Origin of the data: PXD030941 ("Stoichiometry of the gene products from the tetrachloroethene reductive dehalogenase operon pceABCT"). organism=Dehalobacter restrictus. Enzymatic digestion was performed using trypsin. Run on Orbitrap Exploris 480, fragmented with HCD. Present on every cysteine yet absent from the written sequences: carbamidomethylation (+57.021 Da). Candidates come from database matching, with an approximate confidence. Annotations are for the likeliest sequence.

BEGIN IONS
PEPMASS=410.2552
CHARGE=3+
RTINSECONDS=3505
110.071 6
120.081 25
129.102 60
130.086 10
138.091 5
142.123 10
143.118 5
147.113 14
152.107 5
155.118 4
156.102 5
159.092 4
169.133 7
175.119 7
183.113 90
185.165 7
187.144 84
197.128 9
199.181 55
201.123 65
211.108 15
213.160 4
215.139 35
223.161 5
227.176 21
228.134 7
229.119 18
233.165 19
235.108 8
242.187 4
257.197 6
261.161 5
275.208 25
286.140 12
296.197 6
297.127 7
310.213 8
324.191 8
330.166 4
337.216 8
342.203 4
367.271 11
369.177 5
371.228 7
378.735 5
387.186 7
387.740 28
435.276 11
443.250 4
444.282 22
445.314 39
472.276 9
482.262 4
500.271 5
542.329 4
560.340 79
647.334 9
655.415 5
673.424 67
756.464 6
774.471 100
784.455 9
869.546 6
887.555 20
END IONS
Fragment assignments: 147.113: y1 +K, 275.208: y2 +K, 445.314: y4 +GL, 223.161: y4++, 560.340: y5 +D, 673.424: y6 +L, 337.216: y6++, 774.471: y7 +T, 387.740: y7++, 887.555: y8 +L, 444.282: y8++, 229.119: b2 +EV, 342.203: b3 +I, 129.102: y1-H2O, 130.086: y1-NH3, 257.197: y2-H2O, 542.329: y5-H2O, 655.415: y6-H2O, 756.464: y7-H2O, 378.735: y7-H2O++, 869.546: y8-H2O, 435.276: y8-H2O++, 211.108: b2-H2O, 324.191: b3-H2O, 201.123: a2, 185.165: VI-CO internal, 187.144: LT-CO internal, 197.128: LT-H2O internal, 199.181: IL-CO internal, 213.160: VI internal, 215.139: LT internal, 227.176: IL internal, 242.187: LK internal, 286.140: LDG internal, 330.166: TLD internal, 387.186: TLDG internal, 443.250: LTLD internal
Ranking:
1. EVILTLDGLKK - 99%
Chemical formula: C56H101N13O17 | Calculated monoisotopic mass: 1227.7438 Da | Backbone bonds with an ion: 8 of 10 | Protein: Transcription elongation factor GreA (greA, A0A857DDT4) | Precursor neutral mass: 1227.744 Da | Residues whose order the peaks leave open: E1-V2, G8-L9